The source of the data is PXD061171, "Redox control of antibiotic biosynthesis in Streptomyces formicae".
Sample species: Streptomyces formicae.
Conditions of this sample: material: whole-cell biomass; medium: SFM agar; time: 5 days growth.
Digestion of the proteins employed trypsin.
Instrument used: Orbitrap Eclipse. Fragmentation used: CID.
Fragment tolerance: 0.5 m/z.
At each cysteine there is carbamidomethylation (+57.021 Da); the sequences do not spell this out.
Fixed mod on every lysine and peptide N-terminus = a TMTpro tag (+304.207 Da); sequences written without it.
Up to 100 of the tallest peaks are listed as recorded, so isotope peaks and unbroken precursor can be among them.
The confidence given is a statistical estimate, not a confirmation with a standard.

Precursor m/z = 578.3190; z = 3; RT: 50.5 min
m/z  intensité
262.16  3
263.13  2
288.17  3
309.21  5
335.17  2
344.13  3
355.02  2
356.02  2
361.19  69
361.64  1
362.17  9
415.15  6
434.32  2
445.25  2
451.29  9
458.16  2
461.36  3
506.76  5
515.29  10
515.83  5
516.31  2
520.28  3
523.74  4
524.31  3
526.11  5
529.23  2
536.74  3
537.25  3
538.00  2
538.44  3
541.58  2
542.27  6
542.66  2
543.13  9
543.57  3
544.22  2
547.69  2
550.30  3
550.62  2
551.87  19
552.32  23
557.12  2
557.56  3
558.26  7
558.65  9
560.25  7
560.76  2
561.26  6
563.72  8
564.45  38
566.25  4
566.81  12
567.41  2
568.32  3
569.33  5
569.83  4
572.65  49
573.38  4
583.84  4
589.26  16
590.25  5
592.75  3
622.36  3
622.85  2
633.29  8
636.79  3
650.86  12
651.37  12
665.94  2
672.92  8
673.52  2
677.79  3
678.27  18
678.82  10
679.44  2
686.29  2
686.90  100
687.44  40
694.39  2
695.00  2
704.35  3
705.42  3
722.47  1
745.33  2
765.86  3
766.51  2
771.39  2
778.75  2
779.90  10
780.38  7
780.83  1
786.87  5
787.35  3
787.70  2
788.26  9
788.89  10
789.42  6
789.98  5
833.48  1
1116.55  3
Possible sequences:
1) RRPSVEDVEWR | confident, 99%
Modified residues: only the fixed ones
Formula: C69[13C]7H122N22[15N]2O22
Precursor mass error: +0.6 ppm
Share of listed intensity explained: 35%
Bond coverage: 7 of 10
Source protein: Ferredoxin reductase (KY5_2586c, A0A291Q848)
Observed mass: 1731.935 Da
Marked peaks: 361.19 y2, 589.26 y4, 704.35 y5, 1116.55 y9, 558.65 y9^2, 636.79 y10^2, 461.36 b1, 515.29 b6^2, 622.36 b8^2, 686.90 b9^2, 779.90 b10^2, 563.72 b7-H2O^2, 678.27 b9-H2O^2 or b9-NH3^2, 590.25 y4 13C